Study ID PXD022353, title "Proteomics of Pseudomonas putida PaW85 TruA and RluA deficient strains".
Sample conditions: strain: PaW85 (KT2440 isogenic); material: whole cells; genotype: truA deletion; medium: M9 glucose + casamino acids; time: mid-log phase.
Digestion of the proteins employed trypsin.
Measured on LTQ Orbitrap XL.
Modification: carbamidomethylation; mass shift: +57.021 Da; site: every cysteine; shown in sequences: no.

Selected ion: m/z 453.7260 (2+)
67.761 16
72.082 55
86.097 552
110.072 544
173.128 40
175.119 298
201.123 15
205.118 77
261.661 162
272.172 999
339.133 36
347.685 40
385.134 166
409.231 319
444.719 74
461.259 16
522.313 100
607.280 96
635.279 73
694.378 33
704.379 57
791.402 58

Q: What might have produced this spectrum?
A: (pyro)-QTGDLHPR (98%)

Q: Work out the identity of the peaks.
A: 175.119 (y1), 272.172 (y2), 409.231 (y3), 522.313 (y4), 261.661 (y4++), 347.685 (y6++), 385.134 (b4), 635.279 (b6), 607.280 (a6), 444.719 (parent-H2O++), 86.097 (imm(L/I)), 110.072 (imm(H))

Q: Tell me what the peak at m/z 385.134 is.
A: The identity of the m/z 385.134 peak is b4: the first 4 residues (QTGD), charge 1+.

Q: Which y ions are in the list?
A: y1, y2, y3, y4 and y6.